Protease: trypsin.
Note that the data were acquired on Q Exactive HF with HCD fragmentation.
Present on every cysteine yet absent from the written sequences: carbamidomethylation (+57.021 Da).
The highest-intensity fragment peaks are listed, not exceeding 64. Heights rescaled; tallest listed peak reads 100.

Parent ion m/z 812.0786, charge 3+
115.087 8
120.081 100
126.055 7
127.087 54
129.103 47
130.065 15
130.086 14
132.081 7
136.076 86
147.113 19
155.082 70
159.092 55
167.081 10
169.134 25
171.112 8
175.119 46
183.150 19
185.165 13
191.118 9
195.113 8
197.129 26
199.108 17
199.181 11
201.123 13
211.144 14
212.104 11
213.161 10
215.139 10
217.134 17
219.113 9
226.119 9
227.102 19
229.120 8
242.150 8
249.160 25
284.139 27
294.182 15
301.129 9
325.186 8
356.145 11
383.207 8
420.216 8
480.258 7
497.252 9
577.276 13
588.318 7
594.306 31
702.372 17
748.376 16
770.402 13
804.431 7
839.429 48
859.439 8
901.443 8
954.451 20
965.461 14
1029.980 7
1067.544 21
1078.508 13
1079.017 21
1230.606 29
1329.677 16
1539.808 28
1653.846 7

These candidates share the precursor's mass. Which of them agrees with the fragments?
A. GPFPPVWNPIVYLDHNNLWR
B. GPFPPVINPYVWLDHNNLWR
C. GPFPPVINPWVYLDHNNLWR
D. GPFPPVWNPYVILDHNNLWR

It is A, GPFPPVWNPIVYLDHNNLWR.

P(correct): 0.99
Fragment annotation: immonium F 120.08, a2 127.09, immonium Y 136.08, b2 155.08, immonium W 159.09, internal PV-CO 169.13, y1 175.12, internal PI-CO 183.15, internal IV-CO 185.17, internal PP 195.11, internal PV 197.13, internal LD-CO 201.12, internal PI 211.14, internal NP 212.10, internal IV 213.16, internal LD 229.12, b3-H2O 284.14, internal PPV 294.18, internal WN 301.13, internal NPI 325.19, internal PVW 383.21, y6(2+) 420.22, internal PPVW 480.26, internal PVWN 497.25, y4 588.32, internal PPVWN 594.31, y5 702.37, y12(2+) 770.40, y6 839.43, y7 954.45, y8 1067.54, y9 1230.61, y10 1329.68, y12 1539.81, y13 1653.85